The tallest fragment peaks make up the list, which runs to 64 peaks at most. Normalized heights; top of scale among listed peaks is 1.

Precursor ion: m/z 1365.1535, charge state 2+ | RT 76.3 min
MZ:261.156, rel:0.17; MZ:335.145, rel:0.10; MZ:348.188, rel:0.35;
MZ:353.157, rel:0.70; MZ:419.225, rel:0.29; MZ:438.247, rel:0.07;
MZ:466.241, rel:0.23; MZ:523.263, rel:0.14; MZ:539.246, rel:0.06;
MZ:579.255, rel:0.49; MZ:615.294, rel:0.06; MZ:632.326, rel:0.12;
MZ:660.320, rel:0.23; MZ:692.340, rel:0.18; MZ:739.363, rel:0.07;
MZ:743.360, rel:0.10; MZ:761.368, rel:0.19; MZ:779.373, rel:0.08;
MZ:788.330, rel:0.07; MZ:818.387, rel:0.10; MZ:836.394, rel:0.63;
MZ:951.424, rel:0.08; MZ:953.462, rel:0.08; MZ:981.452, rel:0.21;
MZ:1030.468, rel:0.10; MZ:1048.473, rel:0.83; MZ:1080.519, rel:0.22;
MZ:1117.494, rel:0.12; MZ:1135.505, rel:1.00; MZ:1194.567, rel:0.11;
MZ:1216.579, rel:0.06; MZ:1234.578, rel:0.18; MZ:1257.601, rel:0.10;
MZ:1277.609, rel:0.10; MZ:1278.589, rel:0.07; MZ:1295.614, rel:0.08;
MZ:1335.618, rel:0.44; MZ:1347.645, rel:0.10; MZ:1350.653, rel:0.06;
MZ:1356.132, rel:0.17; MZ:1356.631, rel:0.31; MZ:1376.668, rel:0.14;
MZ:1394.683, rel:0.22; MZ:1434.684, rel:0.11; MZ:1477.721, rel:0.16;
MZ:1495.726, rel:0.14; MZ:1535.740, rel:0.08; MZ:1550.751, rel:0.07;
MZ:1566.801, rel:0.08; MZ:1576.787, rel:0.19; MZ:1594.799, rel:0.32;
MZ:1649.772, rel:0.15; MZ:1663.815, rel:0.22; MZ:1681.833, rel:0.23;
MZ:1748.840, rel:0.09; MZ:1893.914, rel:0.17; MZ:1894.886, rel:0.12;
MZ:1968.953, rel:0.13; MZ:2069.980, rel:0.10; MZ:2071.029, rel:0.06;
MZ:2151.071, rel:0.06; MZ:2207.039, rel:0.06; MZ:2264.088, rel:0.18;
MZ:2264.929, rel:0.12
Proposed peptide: TNHIGHTGYVNTVTVSPDGSLC[Carbamidomethyl]ASGGK
Confidence in the match: very strong
Molecular formula: C114H181N35O41S; Calculated mass: 2728.2875 Da; Precursor error: +1.8 ppm; Bond coverage: 23 of 26; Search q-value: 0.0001; Protein match: Small ribosomal subunit protein RACK1 (rack-1, Q21215); Taxon: Caenorhabditis elegans; Order not fixed by the main ion series: T1-N2, G25-K27
Fragment assignments: y(3) (261.156) | b(3)-H2O (335.145) | y(4) (348.188) | b(3) (353.157) | y(5) (419.225) | a(4) (438.247) | b(4) (466.241) | b(5) (523.263) | y(6) (579.255) | a(6) (632.326) | b(6) (660.320) | y(7) (692.340) | b(14)-H2O 2+ (739.363) | b(7)-H2O (743.360) | b(7) (761.368) | y(8) (779.373) | b(8) (818.387) | y(9) (836.394) | y(10) (951.424) | a(9) (953.462) | b(9) (981.452) | y(11)-H2O (1030.468) | y(11) (1048.473) | b(10) (1080.519) | y(12)-H2O (1117.494) | y(12) (1135.505) | b(11) (1194.567) | y(13) (1234.578) | y(25) 2+ (1257.601) | b(12)-H2O (1277.609) | b(12)-NH3 (1278.589) | b(12) (1295.614) | y(14) (1335.618) | p-NH3 2+ (1356.631) | b(13)-H2O (1376.668) | b(13) (1394.683) | y(15) (1434.684) | b(14)-H2O (1477.721) | b(14) (1495.726) | y(16) (1535.740) | a(15) (1566.801) | b(15)-H2O (1576.787) | b(15) (1594.799) | y(17) (1649.772) | b(16)-H2O (1663.815) | b(16) (1681.833) | y(18) (1748.840) | b(18) (1893.914) | y(19)-NH3 (1894.886) | y(21) (2069.980) | y(22) (2207.039)

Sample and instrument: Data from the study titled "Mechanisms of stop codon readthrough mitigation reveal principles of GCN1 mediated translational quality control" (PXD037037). Species in the dataset: Caenorhabditis elegans and Homo sapiens. Digestion was done with trypsin. For these measurements the instrument was Q Exactive HF and fragmentation was done by HCD.